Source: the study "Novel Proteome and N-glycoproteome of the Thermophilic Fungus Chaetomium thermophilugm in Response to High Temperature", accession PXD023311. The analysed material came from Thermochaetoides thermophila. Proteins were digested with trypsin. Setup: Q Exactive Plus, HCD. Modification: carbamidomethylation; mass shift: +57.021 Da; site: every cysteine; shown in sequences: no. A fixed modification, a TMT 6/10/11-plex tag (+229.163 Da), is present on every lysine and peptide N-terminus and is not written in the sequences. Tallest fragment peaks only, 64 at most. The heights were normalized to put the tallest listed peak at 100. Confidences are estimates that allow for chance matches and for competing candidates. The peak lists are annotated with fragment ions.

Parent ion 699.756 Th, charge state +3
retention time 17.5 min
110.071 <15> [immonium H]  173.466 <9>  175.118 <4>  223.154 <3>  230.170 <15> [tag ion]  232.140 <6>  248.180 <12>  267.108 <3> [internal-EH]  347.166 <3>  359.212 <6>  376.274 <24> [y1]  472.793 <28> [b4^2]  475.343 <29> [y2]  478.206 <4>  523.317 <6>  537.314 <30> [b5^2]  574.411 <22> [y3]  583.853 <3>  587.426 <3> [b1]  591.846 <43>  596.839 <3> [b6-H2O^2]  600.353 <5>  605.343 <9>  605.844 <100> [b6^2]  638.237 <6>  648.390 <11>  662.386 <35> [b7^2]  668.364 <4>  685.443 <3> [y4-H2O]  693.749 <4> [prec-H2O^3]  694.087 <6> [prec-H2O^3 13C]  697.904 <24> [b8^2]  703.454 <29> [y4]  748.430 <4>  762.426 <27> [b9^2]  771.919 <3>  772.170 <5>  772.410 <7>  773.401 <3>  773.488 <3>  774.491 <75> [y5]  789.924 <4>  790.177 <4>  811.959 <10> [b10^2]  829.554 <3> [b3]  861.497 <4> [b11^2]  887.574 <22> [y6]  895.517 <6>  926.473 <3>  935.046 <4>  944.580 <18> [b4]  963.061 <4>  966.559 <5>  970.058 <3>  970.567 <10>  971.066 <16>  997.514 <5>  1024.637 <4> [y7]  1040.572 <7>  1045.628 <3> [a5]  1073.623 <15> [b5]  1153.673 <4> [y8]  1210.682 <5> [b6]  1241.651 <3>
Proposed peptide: KLEDEHIAEVVK, high
Modifications: only the fixed ones; Monoisotopic mass: 2096.2450 Da; Share of listed intensity explained: 71%; Backbone bonds with an ion: 10 of 11; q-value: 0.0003; Protein match: Cobalamin-independent methionine synthase MetE C-terminal/archaeal domain-containing protein (CTHT_0019270, G0S313)